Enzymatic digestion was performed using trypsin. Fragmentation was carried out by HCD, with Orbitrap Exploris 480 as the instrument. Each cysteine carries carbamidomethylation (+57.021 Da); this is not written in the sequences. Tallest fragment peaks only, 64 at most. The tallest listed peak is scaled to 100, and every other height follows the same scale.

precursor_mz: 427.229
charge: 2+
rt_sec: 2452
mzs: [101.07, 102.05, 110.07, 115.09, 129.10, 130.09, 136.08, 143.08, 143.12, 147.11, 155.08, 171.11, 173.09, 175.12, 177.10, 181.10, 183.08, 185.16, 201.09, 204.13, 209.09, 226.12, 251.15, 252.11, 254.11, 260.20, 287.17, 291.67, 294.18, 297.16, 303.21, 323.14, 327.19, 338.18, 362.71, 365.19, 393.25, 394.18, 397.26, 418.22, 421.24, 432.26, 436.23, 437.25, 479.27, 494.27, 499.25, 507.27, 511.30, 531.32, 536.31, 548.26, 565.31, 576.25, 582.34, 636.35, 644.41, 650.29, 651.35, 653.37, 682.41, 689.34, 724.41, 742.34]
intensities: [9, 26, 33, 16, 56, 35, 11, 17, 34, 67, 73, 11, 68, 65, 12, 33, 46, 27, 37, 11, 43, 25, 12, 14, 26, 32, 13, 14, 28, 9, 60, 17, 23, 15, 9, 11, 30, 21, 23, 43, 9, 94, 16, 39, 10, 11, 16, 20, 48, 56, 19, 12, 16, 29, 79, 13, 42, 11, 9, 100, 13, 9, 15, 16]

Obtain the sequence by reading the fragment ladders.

Precursor (2+) at m/z 427.229: neutral mass 852.443 Da.

y ladder from the C-terminus, baseline water + proton = 19.018:
y1 147.11: +128.09 = K
y2 260.20: +113.09 = L/I
y3 397.26: +137.06 = H
y4 511.30: +114.04 = N
y5 582.34: +71.04 = A
y6 653.37: +71.03 = A
y7 724.41: +71.04 = A
Delta (MH+ - last y): 129.04 = E

The match is the peptide EAAANHIK. Its calculated mass is 852.445 Da. Caveat: nothing in these steps tells L from I.

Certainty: 0.99
Peak labels: 102.05 a1, 110.07 H immonium, 115.09 int(AA-CO), 129.10 y1-H2O, 130.09 y1-NH3, 143.08 int(AA), 147.11 y1, 173.09 a2, 183.08 b2-H2O, 201.09 b2, 251.15 int(HI), 252.11 int(NH), 254.11 b3-H2O, 260.20 y2, 291.67 y5²⁺, 323.14 int(ANH), 327.19 y6²⁺, 362.71 y7²⁺, 365.19 int(NHI), 394.18 int(AANH), 397.26 y3, 418.22 p-H2O²⁺, 436.23 int(ANHI), 494.27 y4-NH3, 511.30 y4, 565.31 y5-NH3, 576.25 b6-H2O, 582.34 y5, 636.35 y6-NH3, 653.37 y6, 724.41 y7